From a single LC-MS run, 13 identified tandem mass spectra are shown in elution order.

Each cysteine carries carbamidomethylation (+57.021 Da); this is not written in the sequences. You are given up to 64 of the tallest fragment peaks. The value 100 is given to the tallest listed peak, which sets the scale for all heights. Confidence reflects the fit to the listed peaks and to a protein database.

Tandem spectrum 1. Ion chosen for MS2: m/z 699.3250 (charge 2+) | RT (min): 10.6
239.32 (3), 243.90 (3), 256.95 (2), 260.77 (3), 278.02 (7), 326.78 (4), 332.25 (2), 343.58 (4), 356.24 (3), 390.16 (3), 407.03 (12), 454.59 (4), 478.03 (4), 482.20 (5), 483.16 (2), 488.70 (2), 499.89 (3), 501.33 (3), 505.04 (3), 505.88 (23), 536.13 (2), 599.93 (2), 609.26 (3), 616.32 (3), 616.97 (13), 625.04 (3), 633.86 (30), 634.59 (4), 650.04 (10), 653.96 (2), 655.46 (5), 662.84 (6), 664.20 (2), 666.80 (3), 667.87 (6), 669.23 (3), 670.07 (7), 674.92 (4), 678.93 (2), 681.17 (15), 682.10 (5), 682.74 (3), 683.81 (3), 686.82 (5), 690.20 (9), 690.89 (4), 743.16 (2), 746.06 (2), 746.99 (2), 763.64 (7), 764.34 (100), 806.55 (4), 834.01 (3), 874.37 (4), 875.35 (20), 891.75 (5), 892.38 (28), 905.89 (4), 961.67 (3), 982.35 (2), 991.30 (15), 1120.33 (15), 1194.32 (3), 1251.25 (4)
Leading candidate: YNEVQPTM(ox)SQGK, 99%
Mods: oxidation on M8 | Protein's organism: Trichococcus patagoniensis | Neutral mass: 1396.635 Da
Fragment assignments: {"y3": 332.25, "y7": 764.34, "y8": 892.38, "y9": 991.30, "y10": 1120.33, "b2": 278.02, "b3": 407.03, "b4": 505.88, "b5": 633.86, "b10": 1194.32, "b11": 1251.25, "y6-NH3": 650.04, "y8-H2O": 874.37, "y8-NH3": 875.35, "b5-NH3": 616.97, "a4": 478.03, "precursor-H2O 2+": 690.20}

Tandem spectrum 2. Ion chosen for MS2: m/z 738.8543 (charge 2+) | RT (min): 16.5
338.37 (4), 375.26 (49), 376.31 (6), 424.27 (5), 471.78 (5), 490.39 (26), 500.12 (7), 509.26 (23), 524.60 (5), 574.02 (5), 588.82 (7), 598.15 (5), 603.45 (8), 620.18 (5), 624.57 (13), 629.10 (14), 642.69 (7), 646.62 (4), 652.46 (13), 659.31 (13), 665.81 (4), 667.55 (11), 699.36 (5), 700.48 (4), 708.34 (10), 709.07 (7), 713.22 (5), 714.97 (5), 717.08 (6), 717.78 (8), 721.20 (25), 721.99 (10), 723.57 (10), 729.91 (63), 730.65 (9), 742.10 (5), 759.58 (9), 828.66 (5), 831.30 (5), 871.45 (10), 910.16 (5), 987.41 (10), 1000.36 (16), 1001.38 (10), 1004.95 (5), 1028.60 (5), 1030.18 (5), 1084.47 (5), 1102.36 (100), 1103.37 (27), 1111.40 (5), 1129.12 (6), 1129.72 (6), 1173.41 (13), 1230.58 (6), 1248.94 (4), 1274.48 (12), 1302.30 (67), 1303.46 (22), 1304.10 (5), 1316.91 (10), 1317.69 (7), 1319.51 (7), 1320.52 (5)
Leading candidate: AASTEEELRDAER, 99%
Mods: none | Protein's organism: Trichococcus patagoniensis | Neutral mass: 1475.694 Da
Fragment assignments: {"y3": 375.26, "y4": 490.39, "y6": 759.58, "y8 2+": 509.26, "y10 2+": 624.57, "b8": 831.30, "b9": 987.41, "b10": 1102.36, "b11": 1173.41, "b12": 1302.30, "y5-NH3": 629.10, "y7-NH3": 871.45, "y8-NH3": 1000.36, "y10-NH3": 1230.58, "b10-H2O": 1084.47, "a12": 1274.48, "precursor-H2O 2+": 729.91, "precursor-NH3 2+": 730.65, "y3 M+1": 376.31, "y8-NH3 M+1": 1001.38, "b10 M+1": 1103.37, "b12 M+1": 1303.46}

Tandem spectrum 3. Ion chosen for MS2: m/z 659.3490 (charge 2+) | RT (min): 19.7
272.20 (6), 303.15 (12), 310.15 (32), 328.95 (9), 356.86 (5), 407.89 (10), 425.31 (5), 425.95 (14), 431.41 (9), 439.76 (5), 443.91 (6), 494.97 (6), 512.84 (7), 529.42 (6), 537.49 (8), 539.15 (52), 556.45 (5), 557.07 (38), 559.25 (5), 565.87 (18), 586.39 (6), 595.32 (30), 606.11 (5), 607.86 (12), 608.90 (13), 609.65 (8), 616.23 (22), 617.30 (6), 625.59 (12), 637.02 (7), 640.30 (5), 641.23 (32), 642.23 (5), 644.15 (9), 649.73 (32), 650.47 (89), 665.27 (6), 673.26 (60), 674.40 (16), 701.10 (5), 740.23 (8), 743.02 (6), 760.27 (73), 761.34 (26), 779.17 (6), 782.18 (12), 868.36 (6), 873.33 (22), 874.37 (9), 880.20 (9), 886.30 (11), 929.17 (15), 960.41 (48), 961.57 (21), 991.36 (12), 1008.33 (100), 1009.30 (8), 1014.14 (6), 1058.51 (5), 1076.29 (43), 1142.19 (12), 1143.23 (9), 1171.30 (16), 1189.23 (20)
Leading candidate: KIFFKDNDYK, 99%
Mods: none | Protein's organism: Trichococcus patagoniensis | Neutral mass: 1316.683 Da
Fragment assignments: {"y2": 310.15, "y4": 539.15, "y6": 782.18, "y7": 929.17, "y8": 1076.29, "y9": 1189.23, "y9 2+": 595.32, "b6": 779.17, "b8": 1008.33, "b9": 1171.30, "y5-NH3": 637.02, "y8-H2O": 1058.51, "b8-NH3": 991.36, "precursor-H2O 2+": 650.47, "b8 M+1": 1009.30}

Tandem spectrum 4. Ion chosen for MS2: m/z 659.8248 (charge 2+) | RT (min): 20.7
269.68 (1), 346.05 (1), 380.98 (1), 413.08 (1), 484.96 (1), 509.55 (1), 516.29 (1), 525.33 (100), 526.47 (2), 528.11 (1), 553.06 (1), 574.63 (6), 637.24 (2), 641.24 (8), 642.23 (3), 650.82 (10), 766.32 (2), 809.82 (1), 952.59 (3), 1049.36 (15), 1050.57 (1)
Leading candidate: LGVPGEEQYNGR, 99%
Mods: none | Protein's organism: Trichococcus patagoniensis | Neutral mass: 1317.635 Da
Fragment assignments: {"y5": 637.24, "y6": 766.32, "y9": 1049.36, "y9 2+": 525.33, "y10 2+": 574.63, "precursor-H2O 2+": 650.82}

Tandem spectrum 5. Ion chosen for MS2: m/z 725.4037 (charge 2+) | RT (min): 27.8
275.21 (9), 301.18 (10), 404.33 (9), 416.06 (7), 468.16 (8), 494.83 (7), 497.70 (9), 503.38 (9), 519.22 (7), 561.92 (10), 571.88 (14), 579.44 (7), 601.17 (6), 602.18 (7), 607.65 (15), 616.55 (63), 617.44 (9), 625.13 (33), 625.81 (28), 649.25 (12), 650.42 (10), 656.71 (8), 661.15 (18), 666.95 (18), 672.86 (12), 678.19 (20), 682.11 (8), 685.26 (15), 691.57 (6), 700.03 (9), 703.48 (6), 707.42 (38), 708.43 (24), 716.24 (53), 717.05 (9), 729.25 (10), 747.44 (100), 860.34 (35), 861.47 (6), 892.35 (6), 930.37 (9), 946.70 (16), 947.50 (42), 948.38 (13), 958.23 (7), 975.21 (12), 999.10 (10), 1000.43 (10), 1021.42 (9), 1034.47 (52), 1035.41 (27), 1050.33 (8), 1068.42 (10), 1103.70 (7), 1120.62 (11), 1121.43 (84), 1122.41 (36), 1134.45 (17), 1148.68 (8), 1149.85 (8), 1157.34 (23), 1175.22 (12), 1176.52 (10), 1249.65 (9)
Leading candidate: SLQSSSLPFVEKK, 99%
Mods: none | Protein's organism: Trichococcus patagoniensis | Neutral mass: 1448.793 Da
Fragment assignments: {"y2": 275.21, "y3": 404.33, "y6": 747.44, "y7": 860.34, "y8": 947.50, "y9": 1034.47, "y10": 1121.43, "y11": 1249.65, "y11 2+": 625.13, "y12 2+": 682.11, "b4": 416.06, "b7": 703.48, "y6-H2O": 729.25, "y10-H2O": 1103.70, "b7-H2O": 685.26, "b11-H2O": 1157.34, "a3": 301.18, "y4 or b5": 503.38, "b9-NH3 or y8-NH3": 930.37, "precursor-H2O 2+": 716.24, "y7 M+1": 861.47, "y8 M+1": 948.38, "y9 M+1": 1035.41, "y10 M+1": 1122.41}

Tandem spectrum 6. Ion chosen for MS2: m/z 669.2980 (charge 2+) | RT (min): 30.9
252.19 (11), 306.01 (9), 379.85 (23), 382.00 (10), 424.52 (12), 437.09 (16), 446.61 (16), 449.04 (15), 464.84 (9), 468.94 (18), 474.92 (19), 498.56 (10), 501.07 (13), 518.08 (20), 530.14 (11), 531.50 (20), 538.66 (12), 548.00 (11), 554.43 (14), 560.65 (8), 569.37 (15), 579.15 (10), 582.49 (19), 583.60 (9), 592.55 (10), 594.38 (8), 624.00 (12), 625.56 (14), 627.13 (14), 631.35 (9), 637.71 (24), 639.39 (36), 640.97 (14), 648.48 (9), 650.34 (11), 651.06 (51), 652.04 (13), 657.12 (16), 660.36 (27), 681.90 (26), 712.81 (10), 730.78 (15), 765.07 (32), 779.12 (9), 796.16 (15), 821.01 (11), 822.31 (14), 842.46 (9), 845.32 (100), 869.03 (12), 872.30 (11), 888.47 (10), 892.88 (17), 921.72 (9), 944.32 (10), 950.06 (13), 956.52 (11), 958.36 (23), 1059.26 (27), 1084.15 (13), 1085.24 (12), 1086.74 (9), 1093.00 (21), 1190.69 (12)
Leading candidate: FMTLYGGGEPHE, 99%
Mods: none | Protein's organism: Trichococcus patagoniensis | Neutral mass: 1336.581 Da
Fragment assignments: {"y3": 382.00, "y8": 845.32, "y9": 958.36, "y10": 1059.26, "y10 2+": 530.14, "b3": 379.85, "b4-H2O": 474.92, "precursor-H2O 2+": 660.36}

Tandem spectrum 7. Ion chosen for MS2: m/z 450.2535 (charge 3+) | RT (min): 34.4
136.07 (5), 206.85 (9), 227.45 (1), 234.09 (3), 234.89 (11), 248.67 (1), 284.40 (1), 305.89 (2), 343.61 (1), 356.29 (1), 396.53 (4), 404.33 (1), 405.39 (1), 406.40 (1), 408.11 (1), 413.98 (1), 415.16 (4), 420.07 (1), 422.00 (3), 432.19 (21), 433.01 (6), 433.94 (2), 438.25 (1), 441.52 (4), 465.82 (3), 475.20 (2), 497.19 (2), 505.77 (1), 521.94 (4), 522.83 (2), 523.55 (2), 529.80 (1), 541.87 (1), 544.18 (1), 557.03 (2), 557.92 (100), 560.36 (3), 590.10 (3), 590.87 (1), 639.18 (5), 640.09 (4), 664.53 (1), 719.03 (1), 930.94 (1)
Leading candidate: AYAILNAIEDKK, 90%
Mods: none | Protein's organism: Trichococcus patagoniensis | Neutral mass: 1347.739 Da
Fragment assignments: {"y8 2+": 465.82, "y10 2+": 557.92, "y11 2+": 639.18, "b2": 234.89, "a2": 206.85, "imm(Y)": 136.07}

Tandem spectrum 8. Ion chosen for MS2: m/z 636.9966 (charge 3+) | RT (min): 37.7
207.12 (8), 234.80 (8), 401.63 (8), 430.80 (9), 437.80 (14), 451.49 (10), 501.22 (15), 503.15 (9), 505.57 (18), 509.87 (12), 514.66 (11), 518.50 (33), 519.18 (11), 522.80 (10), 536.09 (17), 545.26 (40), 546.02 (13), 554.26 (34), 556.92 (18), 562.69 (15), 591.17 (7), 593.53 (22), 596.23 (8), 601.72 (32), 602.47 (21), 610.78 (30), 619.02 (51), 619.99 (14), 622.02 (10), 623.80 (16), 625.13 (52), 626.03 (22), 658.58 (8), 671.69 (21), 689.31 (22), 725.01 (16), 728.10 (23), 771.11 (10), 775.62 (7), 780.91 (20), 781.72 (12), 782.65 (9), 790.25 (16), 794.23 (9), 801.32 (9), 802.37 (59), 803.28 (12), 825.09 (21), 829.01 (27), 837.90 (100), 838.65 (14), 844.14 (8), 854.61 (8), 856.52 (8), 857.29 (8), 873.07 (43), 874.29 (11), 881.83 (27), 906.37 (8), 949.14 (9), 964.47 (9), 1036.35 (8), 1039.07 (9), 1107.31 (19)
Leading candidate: AYSYHVNNSALNMLALK, 99%
Mods: none | Protein's organism: Trichococcus patagoniensis | Neutral mass: 1907.968 Da
Fragment assignments: {"y6": 689.31, "y7": 802.37, "y7 2+": 401.63, "y14 2+": 794.23, "y15 2+": 837.90, "b2": 234.80, "b5": 622.02, "b8": 949.14, "b9": 1036.35, "b9 2+": 518.50, "b10": 1107.31, "b10 2+": 554.26, "b11 2+": 610.78, "b14 2+": 790.25, "b16 2+": 881.83, "y8-NH3": 856.52, "b10-H2O 2+": 545.26, "b11-H2O 2+": 601.72, "b14-H2O 2+": 780.91, "b16-H2O 2+ or y8": 873.07, "y7 M+1": 803.28}

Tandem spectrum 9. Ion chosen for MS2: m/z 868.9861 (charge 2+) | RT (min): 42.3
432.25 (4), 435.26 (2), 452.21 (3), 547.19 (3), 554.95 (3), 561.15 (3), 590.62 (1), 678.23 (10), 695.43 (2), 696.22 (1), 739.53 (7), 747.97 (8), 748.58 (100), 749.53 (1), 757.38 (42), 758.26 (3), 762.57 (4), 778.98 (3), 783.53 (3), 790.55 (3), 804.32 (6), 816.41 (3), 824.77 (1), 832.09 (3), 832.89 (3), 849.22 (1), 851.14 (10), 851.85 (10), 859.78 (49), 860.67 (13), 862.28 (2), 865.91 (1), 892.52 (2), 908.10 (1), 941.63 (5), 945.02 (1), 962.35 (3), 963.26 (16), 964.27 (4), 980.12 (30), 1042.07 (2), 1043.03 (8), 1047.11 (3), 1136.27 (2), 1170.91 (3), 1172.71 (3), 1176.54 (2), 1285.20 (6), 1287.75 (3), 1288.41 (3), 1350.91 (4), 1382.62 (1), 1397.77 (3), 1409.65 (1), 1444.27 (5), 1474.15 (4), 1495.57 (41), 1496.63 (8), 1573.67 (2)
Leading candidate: QIPINETAIPVEWVK, 99%
Mods: none | Protein's organism: Trichococcus patagoniensis | Neutral mass: 1735.958 Da
Fragment assignments: {"y3": 432.25, "y4": 561.15, "y6": 757.38, "y8": 941.63, "y13": 1495.57, "y13 2+": 748.58, "b4": 452.21, "b4-NH3": 435.26, "b6-NH3": 678.23, "b9-H2O": 962.35, "b9-NH3": 963.26, "b12-H2O": 1287.75, "precursor-H2O 2+": 859.78, "y6 M+1": 758.26, "b9-NH3 M+1": 964.27, "y13 M+1": 1496.63}

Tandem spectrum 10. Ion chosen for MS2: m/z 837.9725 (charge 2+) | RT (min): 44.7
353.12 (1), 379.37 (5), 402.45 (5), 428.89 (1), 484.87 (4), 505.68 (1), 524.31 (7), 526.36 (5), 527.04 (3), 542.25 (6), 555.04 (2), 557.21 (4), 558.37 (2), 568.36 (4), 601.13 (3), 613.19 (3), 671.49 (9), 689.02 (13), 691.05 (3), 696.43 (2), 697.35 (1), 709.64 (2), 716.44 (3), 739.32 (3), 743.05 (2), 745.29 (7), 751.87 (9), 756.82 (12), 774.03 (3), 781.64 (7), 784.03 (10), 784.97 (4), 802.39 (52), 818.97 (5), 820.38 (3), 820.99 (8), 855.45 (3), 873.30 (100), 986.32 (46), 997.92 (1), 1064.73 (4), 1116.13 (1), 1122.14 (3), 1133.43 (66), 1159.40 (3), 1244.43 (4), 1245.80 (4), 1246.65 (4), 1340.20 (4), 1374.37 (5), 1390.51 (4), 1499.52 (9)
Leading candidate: TAQQLFIPMTIGGGIK, 90%
Mods: none | Protein's organism: Trichococcus patagoniensis | Neutral mass: 1673.930 Da
Fragment assignments: {"y9": 873.30, "y10": 986.32, "y11": 1133.43, "y14 2+": 751.87, "b5": 542.25, "b6": 689.02, "b7": 802.39, "b11": 1244.43, "y6-NH3": 527.04, "y9-H2O": 855.45, "b7-H2O": 784.03, "b7-H2O M+1": 784.97}

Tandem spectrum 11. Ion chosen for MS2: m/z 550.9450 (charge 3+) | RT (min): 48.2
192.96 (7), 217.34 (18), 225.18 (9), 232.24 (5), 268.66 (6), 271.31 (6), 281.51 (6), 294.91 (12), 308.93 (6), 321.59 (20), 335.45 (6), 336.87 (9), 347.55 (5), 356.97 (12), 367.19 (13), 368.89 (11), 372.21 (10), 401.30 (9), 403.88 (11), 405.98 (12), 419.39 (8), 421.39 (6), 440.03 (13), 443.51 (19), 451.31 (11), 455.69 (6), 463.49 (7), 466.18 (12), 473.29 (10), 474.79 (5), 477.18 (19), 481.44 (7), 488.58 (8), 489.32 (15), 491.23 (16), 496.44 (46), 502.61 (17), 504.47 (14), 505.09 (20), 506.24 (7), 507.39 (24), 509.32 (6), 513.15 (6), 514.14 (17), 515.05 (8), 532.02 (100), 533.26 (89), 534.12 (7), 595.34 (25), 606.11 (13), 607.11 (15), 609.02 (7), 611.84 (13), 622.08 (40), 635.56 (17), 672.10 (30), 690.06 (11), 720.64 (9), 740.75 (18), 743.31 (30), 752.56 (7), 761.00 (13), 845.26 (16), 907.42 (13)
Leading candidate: M(ox)QNGGWAFAMIPAIK, 90%
Mods: oxidation on M1 | Protein's organism: Trichococcus patagoniensis | Neutral mass: 1649.813 Da
Fragment assignments: {"y5 2+": 271.31, "y7": 743.31, "b6": 690.06, "b7": 761.00, "y7 2+ or b7-H2O 2+": 372.21, "y6 or b6-H2O": 672.10}

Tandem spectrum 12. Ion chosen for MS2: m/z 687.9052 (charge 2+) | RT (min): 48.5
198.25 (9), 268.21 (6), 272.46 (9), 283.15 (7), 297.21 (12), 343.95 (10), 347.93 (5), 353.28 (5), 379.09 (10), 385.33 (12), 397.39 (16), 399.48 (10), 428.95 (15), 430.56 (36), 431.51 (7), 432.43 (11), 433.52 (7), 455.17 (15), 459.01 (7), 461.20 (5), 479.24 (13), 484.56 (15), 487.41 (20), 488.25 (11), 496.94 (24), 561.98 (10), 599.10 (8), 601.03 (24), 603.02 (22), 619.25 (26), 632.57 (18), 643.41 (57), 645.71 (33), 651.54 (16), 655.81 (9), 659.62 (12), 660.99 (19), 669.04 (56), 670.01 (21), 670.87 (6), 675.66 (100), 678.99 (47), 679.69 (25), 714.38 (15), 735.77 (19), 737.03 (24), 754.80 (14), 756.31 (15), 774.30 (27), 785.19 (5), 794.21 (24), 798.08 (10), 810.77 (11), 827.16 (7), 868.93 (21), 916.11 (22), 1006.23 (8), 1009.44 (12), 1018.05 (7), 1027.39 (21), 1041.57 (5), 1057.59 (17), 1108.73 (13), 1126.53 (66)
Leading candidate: TM(ox)VGTLLLAAAGLK, 90%
Mods: oxidation on M2 | Protein's organism: Trichococcus patagoniensis | Neutral mass: 1373.796 Da
Fragment assignments: {"y5": 459.01, "y7": 643.41, "y8": 756.31, "y11": 1027.39, "y12": 1126.53, "b3": 347.93, "b6": 619.25, "y11-H2O": 1009.44, "b6-H2O": 601.03, "b8-H2O": 827.16, "precursor-H2O 2+": 678.99}

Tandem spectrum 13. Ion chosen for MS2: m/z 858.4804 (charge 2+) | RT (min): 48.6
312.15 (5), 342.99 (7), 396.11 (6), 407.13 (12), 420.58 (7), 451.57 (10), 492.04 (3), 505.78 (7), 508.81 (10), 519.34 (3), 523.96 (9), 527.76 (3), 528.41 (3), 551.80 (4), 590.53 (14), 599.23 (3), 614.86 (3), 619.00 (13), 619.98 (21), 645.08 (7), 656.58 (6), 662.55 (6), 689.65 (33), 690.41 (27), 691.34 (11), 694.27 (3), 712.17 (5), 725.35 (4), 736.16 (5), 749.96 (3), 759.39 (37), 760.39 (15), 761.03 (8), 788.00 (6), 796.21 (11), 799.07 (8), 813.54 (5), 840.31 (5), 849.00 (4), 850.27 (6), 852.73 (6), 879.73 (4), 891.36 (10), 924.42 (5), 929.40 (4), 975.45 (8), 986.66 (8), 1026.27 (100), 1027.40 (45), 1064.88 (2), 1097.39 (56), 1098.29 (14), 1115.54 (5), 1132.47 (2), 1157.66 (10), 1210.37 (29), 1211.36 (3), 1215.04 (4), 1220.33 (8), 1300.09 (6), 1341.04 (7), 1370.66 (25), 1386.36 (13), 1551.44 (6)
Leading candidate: VVFCIAPAVLDEAIAK, 90%
Mods: only the fixed ones | Protein's organism: Trichococcus patagoniensis | Neutral mass: 1714.946 Da
Fragment assignments: {"y10": 1026.27, "y11": 1097.39, "y12": 1210.37, "y13": 1370.66, "b5": 619.00, "y7 or y14 2+": 759.39, "y10 M+1": 1027.40, "y11 M+1": 1098.29, "y12 M+1": 1211.36}

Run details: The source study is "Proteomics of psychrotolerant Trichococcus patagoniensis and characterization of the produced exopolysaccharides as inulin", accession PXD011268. Sample origin: Trichococcus patagoniensis. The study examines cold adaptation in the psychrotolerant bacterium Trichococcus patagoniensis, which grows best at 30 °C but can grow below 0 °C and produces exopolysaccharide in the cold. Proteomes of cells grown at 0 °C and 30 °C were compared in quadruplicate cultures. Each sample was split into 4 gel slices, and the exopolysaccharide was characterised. Recorded for this sample: strain: DSM 18806T; material: cells; treatment: growth at 30 °C; extract: French press lysate, in-gel tryptic digest; fraction: gel slice c. Protein cleavage by trypsin. The peptide ions were fragmented by CID; the mass spectrometer was LTQ Orbitrap. Fragment masses are of low resolution, good to about 0.5 m/z.